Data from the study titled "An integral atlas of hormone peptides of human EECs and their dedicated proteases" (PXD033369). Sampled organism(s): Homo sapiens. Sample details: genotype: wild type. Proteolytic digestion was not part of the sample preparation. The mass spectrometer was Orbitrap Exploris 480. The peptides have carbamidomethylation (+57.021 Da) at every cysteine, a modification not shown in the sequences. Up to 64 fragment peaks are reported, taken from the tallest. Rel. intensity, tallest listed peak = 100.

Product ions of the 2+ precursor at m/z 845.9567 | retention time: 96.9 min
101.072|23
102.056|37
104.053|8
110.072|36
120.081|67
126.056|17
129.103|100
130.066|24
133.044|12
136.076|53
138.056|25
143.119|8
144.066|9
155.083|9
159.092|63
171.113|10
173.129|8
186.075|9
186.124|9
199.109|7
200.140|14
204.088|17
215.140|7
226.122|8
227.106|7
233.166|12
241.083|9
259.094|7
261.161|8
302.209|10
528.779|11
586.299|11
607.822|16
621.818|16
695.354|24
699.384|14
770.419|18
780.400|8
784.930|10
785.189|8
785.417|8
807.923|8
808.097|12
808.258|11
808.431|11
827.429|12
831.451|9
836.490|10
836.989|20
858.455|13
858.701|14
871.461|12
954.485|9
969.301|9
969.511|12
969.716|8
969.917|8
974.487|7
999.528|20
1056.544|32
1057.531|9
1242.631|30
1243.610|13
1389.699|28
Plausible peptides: {"SRQVDIATQGWFIGL": "99%"}
Monoisotopic mass: 1689.8839 Da
Matched intensity: 36%
Cleavages seen: 9 of 14
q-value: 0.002
Protein match: Neuronal cell adhesion molecule (NRCAM, Q92823)
Organism: Homo sapiens
What each peak is:
* 302.21 = y3 +IGL
* 586.30 = b5
* 699.38 = b6 +I
* 770.42 = b7 +A
* 871.46 = b8 +T
* 999.53 = b9 +Q
* 1056.54 = b10 +G
* 528.78 = b10^2
* 1242.63 = b11 +W
* 621.82 = b11^2
* 1389.70 = b12 +F
* 695.35 = b12^2
* 780.40 = b14^2 +IG
* 171.11 = y2-18
* 101.07 = immonium Q
* 120.08 = immonium F
* 159.09 = immonium W